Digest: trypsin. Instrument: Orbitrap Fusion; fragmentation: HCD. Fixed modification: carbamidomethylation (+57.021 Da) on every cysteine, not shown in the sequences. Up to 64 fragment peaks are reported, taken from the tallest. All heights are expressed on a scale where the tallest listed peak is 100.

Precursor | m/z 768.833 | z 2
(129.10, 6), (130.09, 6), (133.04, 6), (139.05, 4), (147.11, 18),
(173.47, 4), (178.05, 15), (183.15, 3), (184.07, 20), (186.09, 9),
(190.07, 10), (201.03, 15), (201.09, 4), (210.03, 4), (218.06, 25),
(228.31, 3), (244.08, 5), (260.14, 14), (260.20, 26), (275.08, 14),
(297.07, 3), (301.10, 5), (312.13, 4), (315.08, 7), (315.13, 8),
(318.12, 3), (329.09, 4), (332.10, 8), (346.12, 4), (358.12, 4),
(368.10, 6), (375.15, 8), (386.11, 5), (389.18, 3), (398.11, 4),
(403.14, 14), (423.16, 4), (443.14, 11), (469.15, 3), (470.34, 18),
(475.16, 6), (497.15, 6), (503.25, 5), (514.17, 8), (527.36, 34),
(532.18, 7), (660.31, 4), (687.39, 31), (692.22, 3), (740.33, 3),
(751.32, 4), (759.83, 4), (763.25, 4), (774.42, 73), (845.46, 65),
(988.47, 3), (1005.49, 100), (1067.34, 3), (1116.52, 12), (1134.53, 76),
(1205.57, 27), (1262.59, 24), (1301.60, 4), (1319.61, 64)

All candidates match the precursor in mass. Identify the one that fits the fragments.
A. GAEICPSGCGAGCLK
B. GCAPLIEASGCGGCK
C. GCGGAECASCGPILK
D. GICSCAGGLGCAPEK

C. b and y ions matched to peaks: 3 for A, 5 for B, 23 for C and 2 for D.

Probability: 99%
Fragment ions: 129.10 = y1-H2O, 130.09 = y1-NH3, 133.04 = immonium C(cam), 147.11 = y1, 186.09 = internal GGA, 190.07 = a2, 201.09 = internal AE, 218.06 = b2, 260.20 = y2, 275.08 = b3, 315.13 = internal GGAE, 332.10 = b4, 346.12 = internal CGGA, 375.15 = a5, 403.14 = b5, 470.34 = y4, 503.25 = y9^2, 514.17 = b6-H2O, 527.36 = y5, 532.18 = b6, 660.31 = y13^2, 687.39 = y6, 692.22 = b7, 740.33 = y14^2, 759.83 = p-H2O^2, 763.25 = b8, 774.42 = y7, 845.46 = y8, 988.47 = y9-NH3, 1005.49 = y9, 1067.34 = b11, 1116.52 = y10-H2O, 1134.53 = y10, 1205.57 = y11, 1262.59 = y12, 1301.60 = y13-H2O, 1319.61 = y13